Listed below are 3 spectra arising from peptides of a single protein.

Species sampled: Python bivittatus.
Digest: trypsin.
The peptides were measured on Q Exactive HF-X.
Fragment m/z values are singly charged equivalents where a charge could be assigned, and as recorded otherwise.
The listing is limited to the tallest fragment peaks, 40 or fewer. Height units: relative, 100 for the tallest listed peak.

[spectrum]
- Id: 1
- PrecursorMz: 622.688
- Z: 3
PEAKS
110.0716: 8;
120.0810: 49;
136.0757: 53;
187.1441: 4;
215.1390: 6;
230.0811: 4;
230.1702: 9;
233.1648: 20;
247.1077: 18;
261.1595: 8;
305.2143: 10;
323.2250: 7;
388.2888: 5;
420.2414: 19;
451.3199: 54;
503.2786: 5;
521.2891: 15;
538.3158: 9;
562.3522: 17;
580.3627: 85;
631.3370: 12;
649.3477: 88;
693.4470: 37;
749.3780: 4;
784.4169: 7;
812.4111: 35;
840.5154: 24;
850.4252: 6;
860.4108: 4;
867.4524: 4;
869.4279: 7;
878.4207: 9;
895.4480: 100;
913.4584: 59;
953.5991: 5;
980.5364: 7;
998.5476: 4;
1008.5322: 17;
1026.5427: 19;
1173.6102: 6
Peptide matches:
1) (+304.21)-DTQYTLFIEK(+304.21), probability 99%
Fragment ions: 120.0810 = Imm-F, 136.0757 = Imm-Y, 187.1441 = TL-CO internal, 215.1390 = TL internal, 233.1648 = LF-CO internal, 261.1595 = LF internal, 305.2143 = intact tag, 420.2414 = b1+, 451.3199 = y1+, 503.2786 = b2-H2O+, 521.2891 = b2+, 562.3522 = y2-H2O+, 580.3627 = y2+, 631.3370 = b3-H2O+, 649.3477 = b3+, 693.4470 = y3+, 784.4169 = a4+, 812.4111 = b4+, 840.5154 = y4+, 895.4480 = b5-H2O+, 913.4584 = b5+, 953.5991 = y5+, 998.5476 = a6+, 1008.5322 = b6-H2O+, 1026.5427 = b6+, 1173.6102 = b7+

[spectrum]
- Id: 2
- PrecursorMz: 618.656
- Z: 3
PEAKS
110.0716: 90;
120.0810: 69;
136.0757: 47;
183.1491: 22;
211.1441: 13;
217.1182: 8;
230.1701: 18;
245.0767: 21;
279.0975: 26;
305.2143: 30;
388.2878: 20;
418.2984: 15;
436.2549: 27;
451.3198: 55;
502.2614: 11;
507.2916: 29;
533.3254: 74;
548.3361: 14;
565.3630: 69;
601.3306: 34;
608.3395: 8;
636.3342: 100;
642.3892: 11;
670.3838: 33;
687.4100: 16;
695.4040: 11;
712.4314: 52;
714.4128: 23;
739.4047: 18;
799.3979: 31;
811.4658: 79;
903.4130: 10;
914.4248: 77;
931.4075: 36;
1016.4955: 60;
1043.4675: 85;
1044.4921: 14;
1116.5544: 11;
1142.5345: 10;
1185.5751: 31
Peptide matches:
1) (+304.21)-MAEYDEVFNK(+304.21), probability 99%
Fragment ions: 120.0810 = Imm-F, 136.0757 = Imm-Y, 245.0767 = DE internal, 279.0975 = YD internal, 305.2143 = intact tag, 436.2549 = b1+, 451.3198 = y1+, 507.2916 = b2+, 548.3361 = y2-NH3+, 565.3630 = y2+, 608.3395 = a3+, 636.3342 = b3+, 695.4040 = y3-NH3+, 712.4314 = y3+, 799.3979 = b4+, 914.4248 = b5+, 1043.4675 = b6+, 1142.5345 = b7+

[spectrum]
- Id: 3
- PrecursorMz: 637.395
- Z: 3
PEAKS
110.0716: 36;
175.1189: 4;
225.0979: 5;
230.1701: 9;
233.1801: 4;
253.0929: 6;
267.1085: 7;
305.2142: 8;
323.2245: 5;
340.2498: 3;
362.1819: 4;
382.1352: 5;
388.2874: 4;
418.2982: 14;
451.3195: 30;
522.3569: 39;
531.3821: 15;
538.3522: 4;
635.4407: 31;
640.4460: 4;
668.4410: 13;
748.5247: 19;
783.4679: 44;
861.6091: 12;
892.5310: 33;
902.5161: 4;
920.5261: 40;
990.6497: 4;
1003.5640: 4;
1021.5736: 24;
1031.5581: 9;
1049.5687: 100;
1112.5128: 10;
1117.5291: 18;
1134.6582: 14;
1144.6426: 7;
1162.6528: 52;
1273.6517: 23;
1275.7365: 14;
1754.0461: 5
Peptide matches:
1) (+304.21)-LLHDHELLLAK(+304.21), probability 99%
Fragment ions: 110.0716 = Imm-H, 225.0979 = HD-CO internal, 253.0929 = HD internal, 267.1085 = HE internal, 305.2142 = intact tag, 382.1352 = DHE internal, 418.2982 = b1+, 451.3195 = y1+, 522.3569 = y2+, 531.3821 = b2+, 635.4407 = y3+, 640.4460 = a3+, 668.4410 = b3+, 748.5247 = y4+, 783.4679 = b4+, 861.6091 = y5+, 892.5310 = a5+, 902.5161 = b5-H2O+, 920.5261 = b5+, 990.6497 = y6+, 1021.5736 = a6+, 1031.5581 = b6-H2O+, 1049.5687 = b6+, 1134.6582 = a7+, 1144.6426 = b7-H2O+, 1162.6528 = b7+, 1275.7365 = b8+

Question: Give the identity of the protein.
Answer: LOW QUALITY PROTEIN: coiled-coil domain-containing protein 141 (CCDC141, A0A9F2N2T5).